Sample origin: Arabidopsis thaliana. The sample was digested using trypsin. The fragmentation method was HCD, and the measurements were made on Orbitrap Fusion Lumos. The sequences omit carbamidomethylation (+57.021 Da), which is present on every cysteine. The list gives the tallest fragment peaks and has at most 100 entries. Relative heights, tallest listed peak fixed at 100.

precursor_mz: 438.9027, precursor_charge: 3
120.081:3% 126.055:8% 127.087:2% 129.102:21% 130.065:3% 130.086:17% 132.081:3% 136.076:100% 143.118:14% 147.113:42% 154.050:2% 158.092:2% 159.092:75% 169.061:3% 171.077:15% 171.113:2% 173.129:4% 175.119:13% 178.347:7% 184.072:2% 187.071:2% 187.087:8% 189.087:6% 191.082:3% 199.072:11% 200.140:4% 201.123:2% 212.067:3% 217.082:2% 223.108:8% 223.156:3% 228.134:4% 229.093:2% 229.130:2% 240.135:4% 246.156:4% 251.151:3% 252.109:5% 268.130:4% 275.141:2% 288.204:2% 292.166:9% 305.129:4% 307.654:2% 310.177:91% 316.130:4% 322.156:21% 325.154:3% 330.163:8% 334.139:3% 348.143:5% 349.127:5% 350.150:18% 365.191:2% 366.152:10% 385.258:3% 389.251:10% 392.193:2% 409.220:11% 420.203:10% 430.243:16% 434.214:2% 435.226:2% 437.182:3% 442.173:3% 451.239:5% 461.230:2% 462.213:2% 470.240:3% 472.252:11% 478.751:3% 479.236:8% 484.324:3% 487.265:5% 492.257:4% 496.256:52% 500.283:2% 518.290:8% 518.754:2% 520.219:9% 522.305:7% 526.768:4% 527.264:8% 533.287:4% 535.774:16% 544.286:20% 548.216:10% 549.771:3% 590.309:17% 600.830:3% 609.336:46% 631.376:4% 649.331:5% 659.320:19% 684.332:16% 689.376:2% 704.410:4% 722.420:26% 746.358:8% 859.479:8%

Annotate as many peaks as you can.
175.12 -> y1 +R, 246.16 -> y2 +A, 409.22 -> y3 +Y, 522.31 -> y4 +L, 609.34 -> y5 +S, 722.42 -> y6 +I, 859.48 -> y7 +H, 430.24 -> y7^2+, 487.27 -> y8^2+ +N, 544.29 -> y9^2+ +N, 600.83 -> y10^2+ +I, 228.13 -> b3 +GGI, 158.09 -> y1-17, 229.13 -> y2-17, 392.19 -> y3-17, 704.41 -> y6-18, 478.75 -> y8-17^2+, 535.77 -> y9-17^2+, 325.15 -> b4-17, 200.14 -> a3, 365.19 -> internal NHI, 366.15 -> internal NNH, 435.23 -> internal SLYA, 479.24 -> internal INNH, 136.08 -> imm Y

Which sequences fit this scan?
  GGINNHISLYAR | 99%
Probably co-isolated: EGVGLNMR/2 at m/z 438.22, with 187.07 -> b2, 420.20 -> y3, 533.29 -> y4, 590.31 -> y5, 689.38 -> y6